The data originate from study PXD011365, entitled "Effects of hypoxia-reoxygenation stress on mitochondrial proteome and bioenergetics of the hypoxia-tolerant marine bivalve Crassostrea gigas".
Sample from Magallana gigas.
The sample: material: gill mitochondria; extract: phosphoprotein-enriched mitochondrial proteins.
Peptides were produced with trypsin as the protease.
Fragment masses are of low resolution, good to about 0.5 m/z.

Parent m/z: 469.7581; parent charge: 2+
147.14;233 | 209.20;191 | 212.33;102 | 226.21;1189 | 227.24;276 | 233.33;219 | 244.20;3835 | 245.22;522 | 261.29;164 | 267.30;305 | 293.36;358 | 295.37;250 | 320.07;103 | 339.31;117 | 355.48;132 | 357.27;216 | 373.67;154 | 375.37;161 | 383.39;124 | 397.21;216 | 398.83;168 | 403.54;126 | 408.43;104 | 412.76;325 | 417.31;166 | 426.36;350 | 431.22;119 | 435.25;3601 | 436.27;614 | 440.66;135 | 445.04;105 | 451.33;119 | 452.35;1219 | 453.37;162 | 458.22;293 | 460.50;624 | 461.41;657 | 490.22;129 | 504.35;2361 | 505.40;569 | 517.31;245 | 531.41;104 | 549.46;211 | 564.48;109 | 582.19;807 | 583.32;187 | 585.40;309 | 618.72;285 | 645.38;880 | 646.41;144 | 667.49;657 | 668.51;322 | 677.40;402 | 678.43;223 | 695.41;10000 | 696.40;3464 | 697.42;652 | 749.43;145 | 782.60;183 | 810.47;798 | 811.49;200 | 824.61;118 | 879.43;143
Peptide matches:
1) RYDFLPK (prob. 0.99)
PTMs: none
Error: -0.5 ppm
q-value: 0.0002
Observed mass: 937.502 Da
Residues whose order the peaks leave open: R1-D3
Interpreted peaks: 147.14: y1, 226.21: y2-H2O, 244.20: y2, 357.27: y3, 435.25: b3, 436.27: b3 M+1, 504.35: y4, 505.40: y4 M+1, 582.19: b4, 583.32: b4 M+1, 677.40: b5-H2O, 695.41: b5, 696.40: b5 M+1